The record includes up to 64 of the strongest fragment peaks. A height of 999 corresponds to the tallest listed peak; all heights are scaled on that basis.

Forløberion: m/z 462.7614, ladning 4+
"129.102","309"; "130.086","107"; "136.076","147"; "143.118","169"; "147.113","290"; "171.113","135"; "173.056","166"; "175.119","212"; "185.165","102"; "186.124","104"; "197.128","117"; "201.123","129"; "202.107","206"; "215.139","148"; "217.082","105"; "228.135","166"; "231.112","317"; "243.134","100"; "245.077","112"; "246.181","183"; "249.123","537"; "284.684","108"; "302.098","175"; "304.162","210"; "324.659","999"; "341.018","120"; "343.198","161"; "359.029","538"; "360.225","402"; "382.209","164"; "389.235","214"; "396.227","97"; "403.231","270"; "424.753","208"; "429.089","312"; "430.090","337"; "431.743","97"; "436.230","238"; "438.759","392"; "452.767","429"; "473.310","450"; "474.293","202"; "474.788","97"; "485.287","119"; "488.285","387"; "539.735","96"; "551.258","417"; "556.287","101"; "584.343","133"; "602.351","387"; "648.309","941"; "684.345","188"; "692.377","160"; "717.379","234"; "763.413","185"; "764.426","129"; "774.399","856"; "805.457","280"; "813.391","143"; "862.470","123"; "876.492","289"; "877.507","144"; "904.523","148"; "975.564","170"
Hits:
  IKHPSEIVAVGDEINVK | 99%
Mass error: +0.7 ppm
Matched intensity: 36%
Precursor neutral mass: 1847.016 Da
Residues whose order the peaks leave open: I1-E6
Ions assigned:
m/z 129.10: y1-H2O
m/z 130.09: y1-NH3
m/z 147.11: y1
m/z 228.14: int. AVG
m/z 246.18: y2
m/z 302.10: int. GDE
m/z 343.20: y3-NH3
m/z 360.23: y3
m/z 403.23: b7^2
m/z 452.77: b8^2
m/z 473.31: y4
m/z 488.29: b9^2
m/z 584.34: y5-H2O
m/z 602.35: y5
m/z 692.38: b6
m/z 717.38: y6
m/z 774.40: y7
m/z 805.46: b7
m/z 904.52: b8
m/z 975.56: b9

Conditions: Protein digestion was performed with trypsin. Fragmentation was carried out by HCD, with Q Exactive HF-X as the instrument.